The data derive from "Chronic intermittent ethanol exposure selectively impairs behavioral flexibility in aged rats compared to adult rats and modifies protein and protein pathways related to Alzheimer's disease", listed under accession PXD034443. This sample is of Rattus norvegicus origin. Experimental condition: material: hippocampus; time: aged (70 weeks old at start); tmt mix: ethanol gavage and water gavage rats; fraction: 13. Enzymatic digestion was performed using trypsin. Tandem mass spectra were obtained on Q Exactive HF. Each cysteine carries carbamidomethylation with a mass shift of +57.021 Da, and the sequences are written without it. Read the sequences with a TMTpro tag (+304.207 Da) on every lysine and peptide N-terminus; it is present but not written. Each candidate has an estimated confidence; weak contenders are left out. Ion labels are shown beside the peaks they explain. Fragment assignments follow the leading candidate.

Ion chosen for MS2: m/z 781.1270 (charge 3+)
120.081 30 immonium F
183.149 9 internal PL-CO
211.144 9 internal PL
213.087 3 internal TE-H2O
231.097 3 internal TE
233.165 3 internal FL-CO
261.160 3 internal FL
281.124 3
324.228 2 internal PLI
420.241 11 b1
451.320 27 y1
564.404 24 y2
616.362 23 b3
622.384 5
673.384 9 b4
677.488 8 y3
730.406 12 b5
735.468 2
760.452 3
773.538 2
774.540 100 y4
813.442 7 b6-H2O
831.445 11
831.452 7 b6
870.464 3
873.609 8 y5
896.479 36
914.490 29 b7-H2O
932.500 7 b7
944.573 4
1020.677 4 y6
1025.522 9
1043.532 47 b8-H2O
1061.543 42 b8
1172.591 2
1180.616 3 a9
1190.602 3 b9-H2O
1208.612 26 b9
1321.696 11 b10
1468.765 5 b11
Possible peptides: {"DPVGGTTEFLFVPLIK": "99%"}
Modifications: only the fixed ones
Calculated monoisotopic mass: 2340.3590 Da
Cleavages seen: 14 of 15
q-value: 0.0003
Protein: Ryanodine receptor 2 (Ryr2, B0LPN4)
Position in protein: 1802-1817
Organism: Rattus norvegicus
Precursor neutral mass: 2340.359 Da